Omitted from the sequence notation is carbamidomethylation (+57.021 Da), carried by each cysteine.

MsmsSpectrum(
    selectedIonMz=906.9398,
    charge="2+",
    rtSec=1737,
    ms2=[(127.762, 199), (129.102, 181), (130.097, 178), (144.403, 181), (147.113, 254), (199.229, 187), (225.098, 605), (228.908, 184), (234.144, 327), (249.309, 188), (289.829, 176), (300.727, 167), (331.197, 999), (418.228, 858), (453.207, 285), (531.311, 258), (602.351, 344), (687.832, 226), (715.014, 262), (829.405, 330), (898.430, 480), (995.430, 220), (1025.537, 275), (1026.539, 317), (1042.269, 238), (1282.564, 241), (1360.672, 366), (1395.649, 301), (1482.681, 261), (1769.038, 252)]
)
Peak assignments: 147.113 y1 | 234.144 y2 | 331.197 y3 | 418.228 y4 | 531.311 y5 | 602.351 y6 | 1360.672 y14 | 225.098 b2 | 453.207 b4 | 1282.564 b13 | 1395.649 b14 | 1482.681 b15 | 129.102 y1-H2O | 829.405 y17-H2O(2+) | 898.430 prec-NH3(2+)
Best match: HSLDTNNEGGSVAISPSK (high, 90%)
Modifications: none | Formula: C74H121N23O30 | Calculated monoisotopic mass: 1811.8650 Da | Precursor error: +0.0 ppm | Backbone bonds with an ion: 8 of 17 | Residues whose order the peaks leave open: H1-S2, L3-D4, T5-V12

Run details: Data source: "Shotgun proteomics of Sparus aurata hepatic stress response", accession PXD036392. Species of origin: Sparus aurata. Liver proteins extracted in urea/thiourea/CHAPS, cleaned up, SP3 digestion with Trypsin/LysC; 500 ng peptides on nanoLC (50 cm C18 EASY-Spray) coupled to Q Exactive, positive-mode DDA top-10 HCD, label-free. The sample: material: liver; trial: net handling; time: 45 days. Peptides were generated by digestion with trypsin. Instrument = Q Exactive.